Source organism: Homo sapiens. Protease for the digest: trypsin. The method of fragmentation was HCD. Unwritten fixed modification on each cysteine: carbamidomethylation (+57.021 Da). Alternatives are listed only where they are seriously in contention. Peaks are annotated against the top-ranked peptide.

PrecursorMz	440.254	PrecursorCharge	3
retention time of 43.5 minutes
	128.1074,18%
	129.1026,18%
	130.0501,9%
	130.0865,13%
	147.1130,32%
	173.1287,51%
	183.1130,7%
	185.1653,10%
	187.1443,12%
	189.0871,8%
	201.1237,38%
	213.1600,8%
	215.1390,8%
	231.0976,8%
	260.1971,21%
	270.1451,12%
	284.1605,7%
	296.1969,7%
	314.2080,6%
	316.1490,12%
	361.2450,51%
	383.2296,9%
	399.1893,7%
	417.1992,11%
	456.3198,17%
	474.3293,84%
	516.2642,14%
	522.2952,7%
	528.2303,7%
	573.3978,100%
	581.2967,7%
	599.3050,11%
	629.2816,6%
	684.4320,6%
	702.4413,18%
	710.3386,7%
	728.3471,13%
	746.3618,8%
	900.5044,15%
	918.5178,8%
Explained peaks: 147.1130 = y1 +K, 260.1971 = y2 +I, 361.2450 = y3 +T, 474.3293 = y4 +L, 573.3978 = y5 +V, 702.4413 = y6 +E, 918.5178 = y8 +DT, 201.1237 = b2 +VT, 516.2642 = b5 +SLD, 746.3618 = b7 +TE, 129.1026 = y1-18, 130.0865 = y1-17, 456.3198 = y4-18, 684.4320 = y6-18, 900.5044 = y8-18, 183.1130 = b2-18, 270.1451 = b3-18, 383.2296 = b4-18, 599.3050 = b6-18, 728.3471 = b7-18, 173.1287 = a2, 185.1653 = int(VL-28), 187.1443 = int(LT-28), 189.0871 = int(TS), 213.1600 = int(VL), 215.1390 = int(LT), 231.0976 = int(TE), 296.1969 = int(VLT-18), 314.2080 = int(VLT), 316.1490 = int(SLD), 417.1992 = int(TSLD)
Call: VTSLDTEVLTIK
Reliability: 0.99
Mods: none; Chemical formula: C58H103N13O21; Intensity explained: 90%; Cleavages seen: 9 of 11; Source protein: P3 protein (SLC10A3, P09131); Residues: 107-118; Order not fixed by the main ion series: V1-T2, S3-L4